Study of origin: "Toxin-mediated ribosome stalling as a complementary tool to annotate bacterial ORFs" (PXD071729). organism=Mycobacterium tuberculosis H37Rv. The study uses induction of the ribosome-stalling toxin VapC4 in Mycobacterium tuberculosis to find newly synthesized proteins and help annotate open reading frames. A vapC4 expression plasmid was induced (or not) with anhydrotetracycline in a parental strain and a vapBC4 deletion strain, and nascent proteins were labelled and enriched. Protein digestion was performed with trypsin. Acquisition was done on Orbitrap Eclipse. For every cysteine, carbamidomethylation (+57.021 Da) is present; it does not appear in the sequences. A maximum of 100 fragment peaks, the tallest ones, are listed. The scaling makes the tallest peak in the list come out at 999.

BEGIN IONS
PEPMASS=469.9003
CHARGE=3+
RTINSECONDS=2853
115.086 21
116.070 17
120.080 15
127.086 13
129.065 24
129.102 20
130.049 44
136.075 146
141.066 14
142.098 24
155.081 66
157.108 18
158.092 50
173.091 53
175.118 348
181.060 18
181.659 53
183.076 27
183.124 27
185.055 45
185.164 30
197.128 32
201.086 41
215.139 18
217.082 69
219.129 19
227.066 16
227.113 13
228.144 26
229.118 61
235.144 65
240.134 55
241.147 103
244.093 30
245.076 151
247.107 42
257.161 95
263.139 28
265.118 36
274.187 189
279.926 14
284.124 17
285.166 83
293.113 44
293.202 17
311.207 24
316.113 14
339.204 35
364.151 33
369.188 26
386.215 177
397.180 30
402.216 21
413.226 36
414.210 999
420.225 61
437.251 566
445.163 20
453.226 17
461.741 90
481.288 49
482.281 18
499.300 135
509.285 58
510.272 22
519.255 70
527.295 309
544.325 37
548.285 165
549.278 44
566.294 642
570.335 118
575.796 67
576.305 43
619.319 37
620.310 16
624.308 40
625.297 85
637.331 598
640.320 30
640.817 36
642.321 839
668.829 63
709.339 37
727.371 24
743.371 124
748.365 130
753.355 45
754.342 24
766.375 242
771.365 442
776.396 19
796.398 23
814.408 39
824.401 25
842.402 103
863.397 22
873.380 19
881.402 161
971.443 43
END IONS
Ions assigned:
175.118 y1 +R
274.187 y2 +V
437.251 y3 +Y
219.129 y3 2+
566.294 y4 +E
637.331 y5 +A
766.375 y6 +E
881.402 y7 +D
228.144 b2 +RA
285.166 b3 +G
414.210 b4 +E
527.295 b5 +I
642.321 b6 +D
771.365 b7 +E
842.402 b8 +A
971.443 b9 +E
157.108 y1-H2O
158.092 y1-NH3
257.161 y2-NH3
420.225 y3-NH3
548.285 y4-H2O
619.319 y5-H2O
620.310 y5-NH3
748.365 y6-H2O
863.397 y7-H2O
397.180 b4-NH3
509.285 b5-H2O
510.272 b5-NH3
624.308 b6-H2O
625.297 b6-NH3
753.355 b7-H2O
754.342 b7-NH3
386.215 a4
499.300 a5
743.371 a7
814.408 a8
129.065 int(AG)
173.091 int(EA-CO)
183.076 int(EA-H2O)
201.086 int(EA)
217.082 int(DE-CO)
227.066 int(DE-H2O)
229.118 int(ID)
235.144 int(YV-CO)
245.076 int(DE)
263.139 int(YV)
265.118 int(EY-CO)
293.113 int(EY)
316.113 int(DEA)
364.151 int(AEY)
136.075 Y immonium
Possible peptides: {"RAGEIDEAEYVR": 0.99}
Modified residues: none
Molecular formula: C59H94N18O22
Precursor error: +0.0 ppm
Cleavages seen: 10 of 11
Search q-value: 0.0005
Precursor neutral mass: 1406.679 Da